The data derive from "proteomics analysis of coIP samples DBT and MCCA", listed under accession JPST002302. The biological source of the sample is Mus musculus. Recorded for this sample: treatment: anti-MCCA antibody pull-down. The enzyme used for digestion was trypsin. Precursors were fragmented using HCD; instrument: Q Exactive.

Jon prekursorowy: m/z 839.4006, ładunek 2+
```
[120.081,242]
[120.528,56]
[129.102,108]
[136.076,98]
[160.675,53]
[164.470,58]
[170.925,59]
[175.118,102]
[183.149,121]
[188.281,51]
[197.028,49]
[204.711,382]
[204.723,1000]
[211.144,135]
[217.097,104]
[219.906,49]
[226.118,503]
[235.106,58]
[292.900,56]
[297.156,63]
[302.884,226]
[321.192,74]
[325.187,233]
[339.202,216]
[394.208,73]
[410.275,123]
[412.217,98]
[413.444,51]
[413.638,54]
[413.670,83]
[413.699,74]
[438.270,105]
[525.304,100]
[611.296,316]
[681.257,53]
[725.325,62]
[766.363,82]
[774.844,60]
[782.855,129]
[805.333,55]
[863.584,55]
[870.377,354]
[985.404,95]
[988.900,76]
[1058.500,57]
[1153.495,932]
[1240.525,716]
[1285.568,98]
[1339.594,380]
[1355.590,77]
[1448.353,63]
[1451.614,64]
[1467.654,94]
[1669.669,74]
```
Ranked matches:
1. LPQVSPADSGDYVC[+71.0371]R 0.70
Annotated peaks:
immonium Y 136.076
y1 175.118
a2 183.149
b2 211.144
internal-PQ 226.118
b3-18 321.192
internal-PQV 325.187
b3 339.202
a4 410.275
internal-PQVS 412.217
b4 438.270
b5 525.304
y4 611.296
y13-18(2+) 725.325
y14(2+) 782.855
y7 870.377
y8 985.404
y10 1153.495
y11 1240.525
y12 1339.594
y13 1467.654